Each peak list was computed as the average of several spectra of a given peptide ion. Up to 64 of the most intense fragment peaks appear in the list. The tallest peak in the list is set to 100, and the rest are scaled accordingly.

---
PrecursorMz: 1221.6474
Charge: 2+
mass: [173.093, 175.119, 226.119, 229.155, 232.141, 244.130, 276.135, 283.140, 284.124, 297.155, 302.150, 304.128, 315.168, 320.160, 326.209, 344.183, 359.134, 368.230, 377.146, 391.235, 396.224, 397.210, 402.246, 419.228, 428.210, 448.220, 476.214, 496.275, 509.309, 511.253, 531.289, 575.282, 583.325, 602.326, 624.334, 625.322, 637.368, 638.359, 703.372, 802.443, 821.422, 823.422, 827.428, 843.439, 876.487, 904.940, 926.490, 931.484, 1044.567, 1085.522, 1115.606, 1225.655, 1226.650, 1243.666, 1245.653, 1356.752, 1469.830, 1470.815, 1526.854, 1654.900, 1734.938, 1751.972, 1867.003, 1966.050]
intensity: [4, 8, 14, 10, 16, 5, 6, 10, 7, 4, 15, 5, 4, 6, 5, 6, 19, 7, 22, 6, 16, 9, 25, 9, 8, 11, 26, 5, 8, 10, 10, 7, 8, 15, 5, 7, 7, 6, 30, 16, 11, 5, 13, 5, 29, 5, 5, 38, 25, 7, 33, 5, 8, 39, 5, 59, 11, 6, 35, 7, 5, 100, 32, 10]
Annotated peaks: 175.12: y1, 232.14: y2, 402.25: y4, 531.29: y5, 602.33: y6, 703.37: y7, 802.44: y8, 931.48: y9, 1044.57: y10, 1115.61: y11, 1243.67: y12, 1356.75: y13, 1469.83: y14, 1526.85: y15, 1654.90: y16, 1751.97: y17, 876.49: y17^2+, 1867.00: y18, 1966.05: y19, 1225.66: y12-18, 1734.94: y17-17, 173.09: int TA, 226.12: int PQ, 283.14: int PQG, 396.22: int PQGI, 509.31: int PQGII, 637.37: int PQGIIQ, 1470.82: y14 isotope
ID: (+58.01)-ATFVVDPQGIIQAIEVTAEGIGR
Match confidence: 99%
PTMs: carboxymethylation on the N-terminus; Chemical formula: C108H176N28O36; Calculated mass: 2441.2802 Da; Backbone bonds with an ion: 18 of 22; Protein match: Alkyl hydroperoxide reductase C (ahpC, P0AE08); Protein positions: 121-143; Taxon: Escherichia coli; Stretches of unproven order: A1-V4, G20-I21

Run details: Organism of origin: Escherichia coli. Fragmentation mode: HCD.